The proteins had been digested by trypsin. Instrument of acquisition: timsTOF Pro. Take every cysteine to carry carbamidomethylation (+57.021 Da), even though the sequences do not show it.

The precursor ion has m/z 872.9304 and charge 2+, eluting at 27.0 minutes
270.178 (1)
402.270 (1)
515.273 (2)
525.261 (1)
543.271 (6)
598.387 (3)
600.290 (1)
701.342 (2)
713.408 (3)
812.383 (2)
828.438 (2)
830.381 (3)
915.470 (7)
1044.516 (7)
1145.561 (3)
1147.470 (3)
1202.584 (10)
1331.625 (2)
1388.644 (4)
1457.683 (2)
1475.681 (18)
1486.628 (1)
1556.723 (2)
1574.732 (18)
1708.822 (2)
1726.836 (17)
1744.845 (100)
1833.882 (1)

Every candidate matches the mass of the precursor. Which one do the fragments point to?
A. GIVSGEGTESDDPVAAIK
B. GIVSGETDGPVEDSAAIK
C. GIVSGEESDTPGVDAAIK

GIVSGEGTESDDPVAAIK, candidate A.

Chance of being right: 99%
Marked peaks: 402.270 [y4]; 598.387 [y6]; 713.408 [y7]; 828.438 [y8]; 915.470 [y9]; 1044.516 [y10]; 1145.561 [y11]; 1202.584 [y12]; 1331.625 [y13]; 1388.644 [y14]; 1475.681 [y15]; 1574.732 [y16]; 270.178 [b3]; 543.271 [b6]; 600.290 [b7]; 701.342 [b8]; 830.381 [b9]; 1147.470 [b12]; 1457.683 [y15-18]; 1556.723 [y16-18]; 525.261 [b6-18]; 812.383 [b9-18]; 1744.845 [precursor]